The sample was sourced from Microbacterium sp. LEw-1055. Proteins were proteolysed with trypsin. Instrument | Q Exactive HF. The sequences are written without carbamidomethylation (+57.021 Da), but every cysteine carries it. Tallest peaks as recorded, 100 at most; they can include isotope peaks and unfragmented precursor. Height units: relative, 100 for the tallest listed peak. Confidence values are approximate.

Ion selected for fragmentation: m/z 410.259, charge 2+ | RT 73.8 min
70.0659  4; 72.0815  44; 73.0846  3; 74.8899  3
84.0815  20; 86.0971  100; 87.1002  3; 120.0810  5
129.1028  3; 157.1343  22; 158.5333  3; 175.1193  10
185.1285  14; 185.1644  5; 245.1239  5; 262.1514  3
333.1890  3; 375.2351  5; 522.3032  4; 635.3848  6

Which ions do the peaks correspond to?
175.1193 is y1 +R | 262.1514 is y2 +S | 375.2351 is y3 +L | 522.3032 is y4 +F | 635.3848 is y5 +L | 185.1285 is b2 +LA | 245.1239 is y2-NH3 | 157.1343 is a2 | 86.0971 is immonium L/I | 120.0810 is immonium F | 87.1002 is immonium L/I iso1

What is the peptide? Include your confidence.
  LALFLSR: 98%

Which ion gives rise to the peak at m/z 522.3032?
mz=522.3032; ion=y4; description=the last 4 residues (FLSR), charge 1+

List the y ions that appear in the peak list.
y1, y2, y3, y4 and y5.

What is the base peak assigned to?
The peak at m/z 86.0971 belongs to immonium L/I, i.e. the immonium ion of leucine or isoleucine.

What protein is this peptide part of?
Phosphatidic acid phosphatase type 2/haloperoxidase domain-containing protein (MTE01_12780, A0A4Y3QKW8, Microbacterium testaceum), residues 88 to 94 (not unique: other genes encoding it, 4).